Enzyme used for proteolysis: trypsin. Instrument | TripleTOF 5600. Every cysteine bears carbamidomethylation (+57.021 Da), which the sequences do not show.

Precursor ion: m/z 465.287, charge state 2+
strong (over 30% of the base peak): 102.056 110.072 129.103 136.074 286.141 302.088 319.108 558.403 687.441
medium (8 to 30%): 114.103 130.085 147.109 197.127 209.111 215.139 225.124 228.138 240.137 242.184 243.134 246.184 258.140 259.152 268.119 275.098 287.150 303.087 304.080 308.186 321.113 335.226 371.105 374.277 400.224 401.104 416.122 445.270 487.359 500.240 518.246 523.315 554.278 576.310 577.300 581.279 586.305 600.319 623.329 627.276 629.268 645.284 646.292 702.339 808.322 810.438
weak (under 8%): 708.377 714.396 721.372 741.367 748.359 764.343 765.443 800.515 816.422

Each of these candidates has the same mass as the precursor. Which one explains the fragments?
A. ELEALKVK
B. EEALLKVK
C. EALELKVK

Candidate A, ELEALKVK. b and y ions matched in the spectrum: 7 for A, 4 for B and 4 for C.

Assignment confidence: firm
Identified fragments: y2 (246.184), y3 (374.277), y4 (487.359), y5 (558.403), y6 (687.441), y7 (800.515), b2 (243.134), y1-H2O (129.103), y1-NH3 (130.085), b2-H2O (225.124), b7-H2O (765.443), a1 (102.056), a2 (215.139)